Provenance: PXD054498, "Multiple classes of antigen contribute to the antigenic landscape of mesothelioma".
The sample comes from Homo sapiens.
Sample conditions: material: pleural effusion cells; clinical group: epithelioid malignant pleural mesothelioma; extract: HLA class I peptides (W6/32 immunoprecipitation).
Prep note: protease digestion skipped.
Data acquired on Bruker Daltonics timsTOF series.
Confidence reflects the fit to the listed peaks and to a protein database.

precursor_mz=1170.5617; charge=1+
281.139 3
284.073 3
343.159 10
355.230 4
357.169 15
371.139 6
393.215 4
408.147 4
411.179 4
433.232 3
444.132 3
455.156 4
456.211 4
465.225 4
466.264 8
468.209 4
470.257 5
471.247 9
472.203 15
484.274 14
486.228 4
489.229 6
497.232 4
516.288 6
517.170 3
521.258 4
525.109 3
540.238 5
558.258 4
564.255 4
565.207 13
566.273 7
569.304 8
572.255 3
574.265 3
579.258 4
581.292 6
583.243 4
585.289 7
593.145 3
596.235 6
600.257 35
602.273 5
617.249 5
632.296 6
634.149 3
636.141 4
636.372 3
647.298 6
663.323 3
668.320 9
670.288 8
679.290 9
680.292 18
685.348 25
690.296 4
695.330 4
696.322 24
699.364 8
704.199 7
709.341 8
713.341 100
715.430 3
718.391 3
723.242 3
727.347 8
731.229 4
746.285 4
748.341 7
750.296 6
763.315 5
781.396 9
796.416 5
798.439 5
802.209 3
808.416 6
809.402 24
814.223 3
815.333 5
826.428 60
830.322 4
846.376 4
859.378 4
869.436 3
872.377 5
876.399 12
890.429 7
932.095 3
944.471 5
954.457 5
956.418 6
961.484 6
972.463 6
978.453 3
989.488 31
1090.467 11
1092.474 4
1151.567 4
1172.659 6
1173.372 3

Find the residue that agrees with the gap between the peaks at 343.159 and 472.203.
Gap: 129.044 | Match: glutamate (E) | Residue mass: 129.043

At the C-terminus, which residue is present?
That is tyrosine (Y).

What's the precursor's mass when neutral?
1169.554 Da, obtained as 1 × (m/z − 1.00728).

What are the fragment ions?
713.34 is b6, 826.43 is b7, 600.26 is b5, 989.49 is b8, 685.35 is a6, 809.40 is b7-NH3, 696.32 is b6-NH3, 472.20 is b4, 357.17 is int(VEQ), 484.27 is int(EQLL), 343.16 is b3, 699.36 is y5, 972.46 is b8-NH3, 961.48 is a8, 808.42 is b7-H2O, 798.44 is a7, 470.26 is int(VEQL), 695.33 is b6-H2O, 355.23 is int(QLL), 572.26 is a5

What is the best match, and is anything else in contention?
NEVEQLLYY (0.99)

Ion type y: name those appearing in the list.
y5.

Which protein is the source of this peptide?
Kinesin-associated protein 3 (KIFAP3, Q92845), residues 87 to 95.

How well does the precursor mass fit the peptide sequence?
Computed m/z 1170.5677, giving -5.2 ppm error.

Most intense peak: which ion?
That peak, m/z 713.341, is b6: the first 6 residues (NEVEQL), charge 1+.